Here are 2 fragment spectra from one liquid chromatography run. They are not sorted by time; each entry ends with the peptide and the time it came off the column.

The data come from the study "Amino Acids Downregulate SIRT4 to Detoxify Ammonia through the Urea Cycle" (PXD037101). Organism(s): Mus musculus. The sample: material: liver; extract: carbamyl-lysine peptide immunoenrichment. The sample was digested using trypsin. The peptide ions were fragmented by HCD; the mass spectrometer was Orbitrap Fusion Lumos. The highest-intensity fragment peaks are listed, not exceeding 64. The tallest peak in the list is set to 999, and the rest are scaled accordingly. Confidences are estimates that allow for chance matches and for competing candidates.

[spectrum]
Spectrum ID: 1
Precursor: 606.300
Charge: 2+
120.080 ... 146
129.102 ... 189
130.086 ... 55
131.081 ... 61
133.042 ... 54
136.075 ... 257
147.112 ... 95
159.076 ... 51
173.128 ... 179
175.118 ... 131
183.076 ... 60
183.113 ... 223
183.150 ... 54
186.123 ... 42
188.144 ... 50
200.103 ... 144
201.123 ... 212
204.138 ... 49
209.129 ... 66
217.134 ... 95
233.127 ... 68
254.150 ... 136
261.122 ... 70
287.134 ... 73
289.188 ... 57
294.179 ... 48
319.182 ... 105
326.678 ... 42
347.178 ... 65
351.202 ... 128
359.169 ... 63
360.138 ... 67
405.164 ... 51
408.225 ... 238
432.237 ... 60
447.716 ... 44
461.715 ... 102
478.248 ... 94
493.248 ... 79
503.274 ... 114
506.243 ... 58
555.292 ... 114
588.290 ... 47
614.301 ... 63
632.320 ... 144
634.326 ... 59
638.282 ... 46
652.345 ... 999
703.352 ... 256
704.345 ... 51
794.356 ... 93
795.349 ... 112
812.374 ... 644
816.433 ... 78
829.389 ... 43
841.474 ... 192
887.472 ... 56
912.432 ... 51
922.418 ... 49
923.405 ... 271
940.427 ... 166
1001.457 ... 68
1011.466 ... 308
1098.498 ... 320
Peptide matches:
* LSAQC[Carbamidomethyl]PFGGFK - firm
Assignments: 120.080 [F immonium], 129.102 [y1-H2O+], 130.086 [y1-NH3+], 131.081 [internal SA-CO], 133.042 [C(cam) immonium], 147.112 [y1+], 159.076 [internal SA], 173.128 [a2+], 183.113 [b2-H2O+], 200.103 [internal AQ], 201.123 [b2+], 254.150 [b3-H2O+], 287.134 [internal SAQ], 294.179 [y2+], 326.678 [y6++], 351.202 [y3+], 359.169 [internal PFGG], 408.225 [y4+], 506.243 [y9++], 555.292 [y5+], 652.345 [y6+], 795.349 [y7-NH3+], 812.374 [y7+], 923.405 [y8-NH3+], 940.427 [y8+], 1011.466 [y9+], 1098.498 [y10+]
RT (min): 37.2

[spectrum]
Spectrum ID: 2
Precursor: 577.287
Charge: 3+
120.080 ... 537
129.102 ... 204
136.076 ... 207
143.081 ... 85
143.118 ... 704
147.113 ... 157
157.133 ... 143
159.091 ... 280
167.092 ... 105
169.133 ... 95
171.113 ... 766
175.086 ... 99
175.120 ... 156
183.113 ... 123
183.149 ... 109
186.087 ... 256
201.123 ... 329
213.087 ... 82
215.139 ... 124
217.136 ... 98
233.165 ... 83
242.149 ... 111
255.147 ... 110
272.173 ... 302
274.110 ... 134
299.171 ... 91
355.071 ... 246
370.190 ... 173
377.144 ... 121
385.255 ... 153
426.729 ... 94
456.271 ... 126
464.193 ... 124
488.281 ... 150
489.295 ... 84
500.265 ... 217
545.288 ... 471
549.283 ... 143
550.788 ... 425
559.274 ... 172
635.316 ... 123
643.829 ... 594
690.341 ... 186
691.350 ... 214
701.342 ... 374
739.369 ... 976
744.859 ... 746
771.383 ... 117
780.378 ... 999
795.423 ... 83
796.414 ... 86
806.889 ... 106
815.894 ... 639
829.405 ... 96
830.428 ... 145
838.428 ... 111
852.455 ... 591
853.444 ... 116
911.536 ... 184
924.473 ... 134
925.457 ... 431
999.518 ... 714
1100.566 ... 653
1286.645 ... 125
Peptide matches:
* VAASDWTFLH[Carbamidomethyl]C[Carbamidomethyl]LPR - good
Assignments: 120.080 [F immonium], 143.081 [internal AA], 143.118 [a2+], 159.091 [W immonium], 171.113 [b2+], 175.120 [y1+], 242.149 [b3+], 255.147 [y2-NH3+], 272.173 [y2+], 370.190 [y5++], 385.255 [y3+], 426.729 [y6++], 500.265 [y7++], 545.288 [y4+], 550.788 [y8++], 635.316 [y9-NH3++], 643.829 [y9++], 701.342 [y10++], 739.369 [y5+], 744.859 [y11++], 780.378 [y12++], 806.889 [y13-H2O++], 815.894 [y13++], 852.455 [y6+], 999.518 [y7+], 1100.566 [y8+], 1286.645 [y9+]
RT (min): 44.9